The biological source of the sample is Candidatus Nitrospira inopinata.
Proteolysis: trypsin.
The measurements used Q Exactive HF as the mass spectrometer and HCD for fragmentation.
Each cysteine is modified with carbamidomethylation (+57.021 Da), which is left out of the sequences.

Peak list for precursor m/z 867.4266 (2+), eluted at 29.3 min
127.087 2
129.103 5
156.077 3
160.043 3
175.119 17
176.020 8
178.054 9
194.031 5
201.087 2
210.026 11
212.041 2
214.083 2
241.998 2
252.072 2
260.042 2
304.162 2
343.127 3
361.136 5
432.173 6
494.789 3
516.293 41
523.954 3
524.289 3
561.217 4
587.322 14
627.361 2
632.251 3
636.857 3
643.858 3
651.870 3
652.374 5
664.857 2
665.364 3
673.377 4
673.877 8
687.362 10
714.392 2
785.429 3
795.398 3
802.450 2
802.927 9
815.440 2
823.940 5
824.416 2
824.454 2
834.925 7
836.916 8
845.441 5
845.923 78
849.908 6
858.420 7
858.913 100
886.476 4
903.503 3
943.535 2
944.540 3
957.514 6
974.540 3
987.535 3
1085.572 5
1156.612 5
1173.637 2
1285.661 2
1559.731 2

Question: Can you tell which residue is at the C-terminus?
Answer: Residue: arginine (R).

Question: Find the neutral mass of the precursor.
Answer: It comes to 1732.839 Da, via (m/z − 1.00728) × 2.

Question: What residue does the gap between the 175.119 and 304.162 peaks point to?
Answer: The interval measures 129.043 and matches glutamate (E), residue mass 129.043.

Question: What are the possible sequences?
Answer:
  [+43.0058]-TSEAEAQATASAIRER: 90%

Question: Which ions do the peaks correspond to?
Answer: 175.119 [y1], 201.087 [int(EA)], 214.083 [b2-H2O], 304.162 [y2], 343.127 [b3-H2O], 361.136 [b3], 432.173 [b4], 561.217 [b5], 587.322 [y11++], 627.361 [y5-NH3], 632.251 [b6], 687.362 [y13++], 714.392 [y6-NH3], 785.429 [y7-NH3], 795.398 [y15++], 802.450 [y7], 858.420 [precursor-H2O++], 858.913 [precursor-NH3++], 886.476 [y8-NH3], 903.503 [y8], 957.514 [y9-NH3], 974.540 [y9], 1085.572 [y10-NH3], 1156.612 [y11-NH3], 1173.637 [y11], 1285.661 [y12-NH3], 1559.731 [b15]

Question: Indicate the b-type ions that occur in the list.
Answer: b3, b4, b5, b6 and b15.

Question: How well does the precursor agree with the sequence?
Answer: Compared with the calculated m/z (867.4243), the error amounts to +2.7 ppm.

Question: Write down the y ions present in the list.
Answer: y1, y2, y7, y8, y9, y11, y13 and y15.

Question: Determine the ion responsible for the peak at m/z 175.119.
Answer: The ion y1 gives the peak at m/z 175.119; it corresponds to the last residue (R), charge 1+.